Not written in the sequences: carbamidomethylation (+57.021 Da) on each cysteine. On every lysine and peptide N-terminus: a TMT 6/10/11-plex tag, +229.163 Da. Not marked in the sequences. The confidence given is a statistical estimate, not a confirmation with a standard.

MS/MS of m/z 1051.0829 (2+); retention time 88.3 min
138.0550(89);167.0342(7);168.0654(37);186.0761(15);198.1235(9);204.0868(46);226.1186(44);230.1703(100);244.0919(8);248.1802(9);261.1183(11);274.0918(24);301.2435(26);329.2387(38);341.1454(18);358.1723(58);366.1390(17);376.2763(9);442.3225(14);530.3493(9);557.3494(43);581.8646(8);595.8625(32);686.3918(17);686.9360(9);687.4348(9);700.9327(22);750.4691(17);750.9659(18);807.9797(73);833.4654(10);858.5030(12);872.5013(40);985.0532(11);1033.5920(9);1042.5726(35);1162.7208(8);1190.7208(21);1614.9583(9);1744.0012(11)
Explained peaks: 261.1183 = y2 +QN, 358.1723 = y3 +P, 329.2387 = b1 +V, 442.3225 = b2 +L, 557.3494 = b3 +D, 686.3918 = b4 +E, 833.4654 = b5 +F, 1190.7208 = b6 +K, 700.9327 = b8++ +PL, 750.4691 = b9++ +V, 1614.9583 = b10 +D, 807.9797 = b10++, 1744.0012 = b11 +E, 872.5013 = b11++, 985.0532 = b13++ +PQ, 244.0919 = y2-NH3, 341.1454 = y3-NH3, 301.2435 = a1, 1162.7208 = a6, 1042.5726 = precursor-NH3++, 198.1235 = int(PQ-CO), 226.1186 = int(PQ), 230.1703 = tag ion, 750.9659 = b9++ isotope
Best match: VLDEFKPLVDEPQN
Estimated probability: 0.99
Alternative assignments: none found
Elemental formula: C90[13C]8H155N19[15N]2O29 | Monoisotopic mass: 2100.1509 Da | Precursor mass error: +0.2 ppm | Matched intensity: 66% | Bonds covered: 12 of 13 | Observed mass: 2100.151 Da | Cleavage: one end was not made by the enzyme | Residues whose order the peaks leave open: P7-L8

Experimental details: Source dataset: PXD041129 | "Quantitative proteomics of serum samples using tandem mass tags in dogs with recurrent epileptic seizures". The sample under study is from Canis lupus. Experimental condition: material: serum. Digestion protease: trypsin. Spectra from Q Exactive.